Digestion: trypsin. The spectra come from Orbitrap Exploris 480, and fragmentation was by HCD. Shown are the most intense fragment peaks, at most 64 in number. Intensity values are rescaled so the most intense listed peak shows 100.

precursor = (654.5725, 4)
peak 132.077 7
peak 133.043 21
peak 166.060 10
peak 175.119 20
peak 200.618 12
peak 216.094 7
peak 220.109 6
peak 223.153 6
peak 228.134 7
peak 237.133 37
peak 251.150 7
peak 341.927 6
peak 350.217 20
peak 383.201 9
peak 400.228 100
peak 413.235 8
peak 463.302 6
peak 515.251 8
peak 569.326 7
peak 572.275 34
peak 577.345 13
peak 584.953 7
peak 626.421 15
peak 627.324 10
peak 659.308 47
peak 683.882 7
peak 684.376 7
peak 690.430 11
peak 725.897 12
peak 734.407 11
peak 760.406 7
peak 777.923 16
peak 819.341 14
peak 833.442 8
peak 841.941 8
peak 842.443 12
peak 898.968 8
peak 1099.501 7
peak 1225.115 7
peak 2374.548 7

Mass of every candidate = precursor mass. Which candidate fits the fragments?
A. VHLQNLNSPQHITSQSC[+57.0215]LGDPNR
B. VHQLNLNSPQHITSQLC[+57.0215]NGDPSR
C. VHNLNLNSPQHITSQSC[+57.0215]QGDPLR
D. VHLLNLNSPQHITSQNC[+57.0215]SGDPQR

Option D: VHLLNLNSPQHITSQNC[+57.0215]SGDPQR.

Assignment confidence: secure
Labelled peaks: y1 175.119, y3 400.228, y3^2 200.618, y4 515.251, y5 572.275, y6 659.308, y7 819.341, b2 237.133, b3 350.217, b4 463.302, b5 577.345, b6 690.430, b12^2 683.882, b13^2 734.407, b14^2 777.923, b15^2 841.941, b16^2 898.968, y3-NH3 383.201, b4-H2O^2 223.153, b13-NH3^2 725.897, b15-NH3^2 833.442, int. LN 228.134, int. HL 251.150, immonium C(cam) 133.043, b15^2 13C 842.443